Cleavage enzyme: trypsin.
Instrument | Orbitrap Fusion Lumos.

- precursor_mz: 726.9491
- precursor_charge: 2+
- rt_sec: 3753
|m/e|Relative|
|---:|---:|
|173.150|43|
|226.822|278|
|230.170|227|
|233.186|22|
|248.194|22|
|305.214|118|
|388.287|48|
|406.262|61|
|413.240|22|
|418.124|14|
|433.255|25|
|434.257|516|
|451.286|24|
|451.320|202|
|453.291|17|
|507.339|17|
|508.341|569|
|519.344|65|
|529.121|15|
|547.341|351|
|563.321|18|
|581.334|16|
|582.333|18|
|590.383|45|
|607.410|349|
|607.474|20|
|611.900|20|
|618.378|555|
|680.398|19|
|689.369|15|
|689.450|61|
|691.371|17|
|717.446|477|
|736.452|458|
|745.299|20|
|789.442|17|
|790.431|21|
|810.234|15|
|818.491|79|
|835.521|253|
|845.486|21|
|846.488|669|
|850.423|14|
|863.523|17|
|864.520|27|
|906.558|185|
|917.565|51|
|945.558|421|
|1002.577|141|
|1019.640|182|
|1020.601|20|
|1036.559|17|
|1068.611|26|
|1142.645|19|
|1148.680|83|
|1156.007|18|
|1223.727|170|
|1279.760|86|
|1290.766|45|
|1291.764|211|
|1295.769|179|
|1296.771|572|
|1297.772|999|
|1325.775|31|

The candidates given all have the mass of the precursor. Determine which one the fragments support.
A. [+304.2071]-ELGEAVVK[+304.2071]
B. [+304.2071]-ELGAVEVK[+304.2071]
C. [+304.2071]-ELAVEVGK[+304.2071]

(C)
b and y ions that find a matching peak: 6 for A, 6 for B and 14 for C.

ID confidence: near certain
Peak identities: intact tag = 305.214, a1 = 406.262, int LAVE = 413.240, b1 = 434.257, y1 = 451.320, y2 = 508.341, a2 = 519.344, b2 = 547.341, a3 = 590.383, y3 = 607.410, b3 = 618.378, a4 = 689.450, b4 = 717.446, y4 = 736.452, y5-NH3 = 818.491, y5 = 835.521, b5 = 846.488, y6 = 906.558, a6 = 917.565, b6 = 945.558, b7 = 1002.577, y7 = 1019.640